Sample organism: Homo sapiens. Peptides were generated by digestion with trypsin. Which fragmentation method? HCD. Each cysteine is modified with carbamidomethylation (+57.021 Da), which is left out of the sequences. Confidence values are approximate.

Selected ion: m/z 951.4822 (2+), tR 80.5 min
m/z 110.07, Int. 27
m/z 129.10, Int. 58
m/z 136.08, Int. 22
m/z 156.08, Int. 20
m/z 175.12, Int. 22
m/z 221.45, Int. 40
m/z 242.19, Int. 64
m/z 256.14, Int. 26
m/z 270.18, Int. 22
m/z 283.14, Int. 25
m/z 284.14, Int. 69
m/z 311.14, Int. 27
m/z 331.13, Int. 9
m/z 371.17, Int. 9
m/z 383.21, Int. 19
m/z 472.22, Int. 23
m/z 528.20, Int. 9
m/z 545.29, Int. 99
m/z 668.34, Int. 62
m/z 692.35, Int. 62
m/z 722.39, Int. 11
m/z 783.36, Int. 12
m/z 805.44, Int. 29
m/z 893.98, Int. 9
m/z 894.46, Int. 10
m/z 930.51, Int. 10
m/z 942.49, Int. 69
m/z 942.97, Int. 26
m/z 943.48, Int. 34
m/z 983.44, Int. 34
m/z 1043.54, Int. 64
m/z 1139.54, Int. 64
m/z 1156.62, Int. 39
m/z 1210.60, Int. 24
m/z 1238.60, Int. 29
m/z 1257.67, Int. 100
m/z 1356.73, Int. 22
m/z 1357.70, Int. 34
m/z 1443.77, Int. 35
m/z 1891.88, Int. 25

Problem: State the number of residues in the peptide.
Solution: It has 17 residues.

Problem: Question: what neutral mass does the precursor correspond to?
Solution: 1900.950 Da, the result of (m/z minus 1.00728) times 2.

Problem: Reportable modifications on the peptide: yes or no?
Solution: Yes - deamidation on N1.

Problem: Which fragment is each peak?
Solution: 110.07 imm. H, 175.12 y1, 331.13 b4, 528.20 b6-H2O, 545.29 y4, 692.35 y5, 722.39 y12^2, 805.44 y6, 893.98 y16^2, 942.49 y7, 942.97 prec-NH3^2, 1043.54 y8, 1156.62 y9, 1210.60 b12, 1257.67 y10, 1356.73 y11, 1443.77 y12

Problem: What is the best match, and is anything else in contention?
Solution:
#1 N(+0.98)GGTQSVTLTHLFPLCR (prob. 95%)

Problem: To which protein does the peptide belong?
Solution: Helicase MOV-10 (MOV10, Q9HCE1), residues 157 to 173.